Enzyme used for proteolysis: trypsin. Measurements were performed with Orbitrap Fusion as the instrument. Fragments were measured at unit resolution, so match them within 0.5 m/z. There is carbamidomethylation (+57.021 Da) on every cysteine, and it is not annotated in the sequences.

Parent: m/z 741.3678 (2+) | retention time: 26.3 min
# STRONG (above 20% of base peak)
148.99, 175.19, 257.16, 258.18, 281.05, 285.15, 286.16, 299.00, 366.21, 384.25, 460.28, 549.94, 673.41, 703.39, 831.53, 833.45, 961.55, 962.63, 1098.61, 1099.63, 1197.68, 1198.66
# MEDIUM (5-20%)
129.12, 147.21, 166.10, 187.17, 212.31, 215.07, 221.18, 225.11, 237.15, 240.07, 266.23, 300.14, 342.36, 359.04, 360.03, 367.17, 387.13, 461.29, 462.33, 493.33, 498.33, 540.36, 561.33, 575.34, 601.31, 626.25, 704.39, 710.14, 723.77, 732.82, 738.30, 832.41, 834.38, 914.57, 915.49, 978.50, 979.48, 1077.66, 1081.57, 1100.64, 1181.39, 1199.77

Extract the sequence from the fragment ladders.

The neutral mass calculated from the precursor m/z 741.3678 and charge 2+ is 1480.721 Da.

y ladder, starting at 19.018 for water plus a proton, read from the C-terminus:
y1 175.19: +156.17 = R
y3 460.28: +285.09 = a mass that would fit E + R, or V + W
y4 575.34: +115.06 = D
y5 704.39: +129.05 = E
y6 833.45: +129.06 = E
y7 961.55: +128.10 = K/Q
y8 1098.61: +137.06 = H
y9 1197.68: +99.07 = V
The gap from the last y ion to the whole peptide (MH+) is 284.05, which corresponds to a mass that would fit F + H, or H + M(+15.99), or K/Q + R

Beginning at a proton (1.007), read the b ions from the N-terminus:
b2 285.15: +284.14 = a mass that would fit F + H, or H + M(+15.99), or K/Q + R
b3 384.25: +99.10 = V

What the steps support is (284.14 Da)VH(K/Q)EED(285.09 Da)R; they leave the rest open.

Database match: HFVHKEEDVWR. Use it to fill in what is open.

Gap 284.14 -> HF (284.127)
Gap 285.09 -> VW (285.148)
Total: 1480.721 Da calculated, 1480.721 Da from the precursor.

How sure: firm, 99%
Fragment matches:
* 175.19 = y1
* 257.16 = a2
* 285.15 = b2
* 366.21 = b3-H2O
* 367.17 = b3-H2O 13C
* 384.25 = b3
* 460.28 = y3
* 461.29 = y3 13C
* 493.33 = a4
* 549.94 = y8++
* 561.33 = b9++
* 575.34 = y4
* 704.39 = y5
* 833.45 = y6
* 834.38 = y6 13C
* 961.55 = y7
* 1081.57 = y8-NH3
* 1098.61 = y8
* 1099.63 = y8 13C
* 1197.68 = y9
* 1198.66 = y9 13C